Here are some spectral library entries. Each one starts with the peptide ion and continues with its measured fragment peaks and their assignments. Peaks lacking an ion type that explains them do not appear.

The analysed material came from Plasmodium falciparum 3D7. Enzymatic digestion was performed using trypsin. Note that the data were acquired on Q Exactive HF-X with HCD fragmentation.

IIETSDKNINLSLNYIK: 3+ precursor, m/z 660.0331
136.0762 397 imm(Y)
147.1133 175 y1
199.1812 999 a2
227.1763 320 b2
260.1980 145 y2
544.3030 132 b5
737.4202 326 y6
850.5131 143 y7
876.4612 206 y15++
964.5496 273 y8
1077.6349 122 y9
1191.6759 149 y10
Probability: 0.99

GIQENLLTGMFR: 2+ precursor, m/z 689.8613
101.0715 490 imm(Q)
143.1183 999 a2
171.1136 372 b2
258.1091 267 internal-QE
299.1726 317 b3
322.1872 136 y2
357.1765 87 internal-ENL
372.1527 94 internal-QEN
428.2172 106 b4
453.2300 81 y3
510.2493 453 y4
525.2330 87 b5-NH3
595.8036 228 y10-H2O++
611.2979 849 y5
655.3367 80 b6
724.3831 836 y6
837.4641 347 y7
951.5092 549 y8
1063.5320 111 y9-NH3
1080.5564 555 y9
1191.5784 150 y10-NH3
1208.6044 172 y10
Probability: 0.99

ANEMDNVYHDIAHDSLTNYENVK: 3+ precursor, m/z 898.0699
186.0873 883 b2
244.0931 246 internal-NE
298.1055 261 b3-NH3
315.1310 999 b3
360.2225 304 y3
660.3182 283 y11++
766.3760 348 y6
867.4169 505 y7
959.9500 613 y16++
1066.4929 437 y18++
1067.5330 755 y9
1124.0135 469 y19++
1182.5513 596 y10
1302.5413 268 b11
1319.6129 205 y11
1373.6001 277 b12
1390.6367 252 y12
Probability: 0.99

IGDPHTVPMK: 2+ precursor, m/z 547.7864
84.0817 410 imm(K-NH3)
86.0973 999 imm(L/I)
129.1028 649 y1-H2O
130.0869 338 y1-NH3
147.1132 693 y1
171.1132 176 b2
201.1061 67 internal-PM-CO
229.1013 92 internal-PM
235.1200 295 internal-PH
278.1543 116 y2
286.1412 259 b3
356.6945 188 y6++
375.2068 624 y3
396.2154 171 y7-H2O++
405.2214 877 y7++
435.2361 182 internal-PHTV
474.2767 116 y4
491.2435 129 y9++
575.3201 218 y5
621.3035 69 b6
663.3328 54 internal-PHTVPM
702.3613 129 b7-H2O
712.3864 90 y6
720.3669 143 b7
809.4375 319 y7
948.4684 51 b9
981.4794 120 y9
Probability: 0.99